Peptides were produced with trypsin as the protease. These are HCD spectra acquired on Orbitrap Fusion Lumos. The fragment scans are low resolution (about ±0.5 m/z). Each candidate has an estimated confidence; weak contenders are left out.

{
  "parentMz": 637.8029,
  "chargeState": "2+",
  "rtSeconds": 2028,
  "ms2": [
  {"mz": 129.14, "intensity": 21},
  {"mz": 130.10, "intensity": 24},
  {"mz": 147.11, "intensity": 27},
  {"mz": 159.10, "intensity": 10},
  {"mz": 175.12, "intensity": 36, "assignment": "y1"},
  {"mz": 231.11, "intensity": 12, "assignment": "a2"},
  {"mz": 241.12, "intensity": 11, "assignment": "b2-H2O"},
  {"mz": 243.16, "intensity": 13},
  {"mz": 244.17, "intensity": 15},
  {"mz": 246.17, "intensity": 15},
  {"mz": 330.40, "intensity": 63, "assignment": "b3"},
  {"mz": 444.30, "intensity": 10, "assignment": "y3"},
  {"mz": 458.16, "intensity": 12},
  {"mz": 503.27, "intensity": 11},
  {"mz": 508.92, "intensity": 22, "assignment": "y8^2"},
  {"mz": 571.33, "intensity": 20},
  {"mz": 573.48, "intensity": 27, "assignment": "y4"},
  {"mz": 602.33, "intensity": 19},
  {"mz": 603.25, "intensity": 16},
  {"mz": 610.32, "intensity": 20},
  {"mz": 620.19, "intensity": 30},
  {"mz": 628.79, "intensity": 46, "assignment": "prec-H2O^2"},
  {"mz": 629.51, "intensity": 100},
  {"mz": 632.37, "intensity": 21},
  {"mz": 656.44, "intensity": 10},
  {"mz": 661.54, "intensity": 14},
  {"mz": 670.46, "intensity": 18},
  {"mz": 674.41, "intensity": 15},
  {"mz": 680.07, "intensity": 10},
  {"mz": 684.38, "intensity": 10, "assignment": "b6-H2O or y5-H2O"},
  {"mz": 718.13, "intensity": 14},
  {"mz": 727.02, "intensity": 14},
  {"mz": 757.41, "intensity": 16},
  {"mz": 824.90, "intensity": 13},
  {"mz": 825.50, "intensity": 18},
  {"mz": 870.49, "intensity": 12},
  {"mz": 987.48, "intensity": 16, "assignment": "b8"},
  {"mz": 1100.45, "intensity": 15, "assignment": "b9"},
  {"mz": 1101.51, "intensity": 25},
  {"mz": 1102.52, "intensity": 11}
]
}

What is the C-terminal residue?
Residue: arginine (R).

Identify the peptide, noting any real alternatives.
1. EEADQEERIR (prob. 98%)

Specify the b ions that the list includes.
b3, b8 and b9.

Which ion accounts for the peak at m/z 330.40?
The peak at m/z 330.40 is b3: the first 3 residues (EEA), charge 1+.